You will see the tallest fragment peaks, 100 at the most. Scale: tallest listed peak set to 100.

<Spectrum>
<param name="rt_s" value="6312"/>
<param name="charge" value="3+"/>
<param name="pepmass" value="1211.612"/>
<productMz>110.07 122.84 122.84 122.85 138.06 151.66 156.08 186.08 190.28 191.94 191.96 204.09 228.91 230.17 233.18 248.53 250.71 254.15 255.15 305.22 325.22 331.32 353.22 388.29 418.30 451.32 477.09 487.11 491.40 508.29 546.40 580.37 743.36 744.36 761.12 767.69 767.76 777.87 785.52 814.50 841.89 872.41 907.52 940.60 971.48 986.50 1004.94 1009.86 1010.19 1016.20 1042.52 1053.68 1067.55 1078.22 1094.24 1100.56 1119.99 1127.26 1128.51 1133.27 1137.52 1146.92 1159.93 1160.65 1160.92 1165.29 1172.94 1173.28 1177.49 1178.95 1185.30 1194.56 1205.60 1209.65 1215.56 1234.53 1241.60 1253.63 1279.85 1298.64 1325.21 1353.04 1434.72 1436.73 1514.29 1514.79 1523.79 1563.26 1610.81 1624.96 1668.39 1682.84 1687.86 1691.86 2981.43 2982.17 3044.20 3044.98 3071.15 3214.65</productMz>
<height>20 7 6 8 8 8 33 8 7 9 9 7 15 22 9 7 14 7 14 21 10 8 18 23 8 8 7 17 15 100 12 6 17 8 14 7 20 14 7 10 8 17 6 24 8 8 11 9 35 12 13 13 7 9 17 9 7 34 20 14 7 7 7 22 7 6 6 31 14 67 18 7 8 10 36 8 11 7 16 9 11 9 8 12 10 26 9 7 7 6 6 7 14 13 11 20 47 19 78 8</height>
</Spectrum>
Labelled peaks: 156.08 y(1) +H; 255.15 y(2) +V; 508.29 y(5) +PGV; 940.60 y(6) +K[TMTpro]; 1053.68 y(7) +L; 1279.85 y(9) +LI; 1624.96 y(12) +TED; 1209.65 y(18)²⁺; 743.36 b(4); 872.41 b(5) +E; 971.48 b(6) +V; 1215.56 b(8) +ED; 1004.94 b(14)²⁺; 1119.99 b(16)²⁺ +TE; 1177.49 b(17)²⁺ +D; 1563.26 b(21)²⁺; 1160.65 y(18)-H3PO4²⁺; 1436.73 y(22)-H2O²⁺; 777.87 b(11)-H3PO4²⁺; 841.89 b(12)-H3PO4²⁺; 1128.51 b(17)-H3PO4²⁺; 1241.60 b(19)-H3PO4²⁺; 1514.29 b(21)-H3PO4²⁺; 1178.95 p-H3PO4³⁺; 1205.60 p-H2O³⁺; 254.15 int(PGV); 353.22 int(PGVV); 110.07 immonium H; 305.22 intact tag; 1514.79 b(21)-H3PO4²⁺ isotope
Top candidate: [TMTpro]-GSYMEVEDNRS[Phospho]QVETEDLILK[TMTpro]PGVVH
Confidence: near certain
Calculated monoisotopic mass: 3631.8090 Da
Cleavages seen: 12 of 25
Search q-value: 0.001
Source protein: Aquaporin-4 (Aqp4, P55088)
Species: Mus musculus
Observed mass: 3631.814 Da
Specificity: one end was not made by the enzyme

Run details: Sample: Mus musculus. Sample conditions: material: whole brain; time: postnatal day 21; extract: phosphopeptide immunoaffinity enrichment. enzyme=trypsin. Recorded with HCD fragmentation (instrument: Orbitrap Fusion).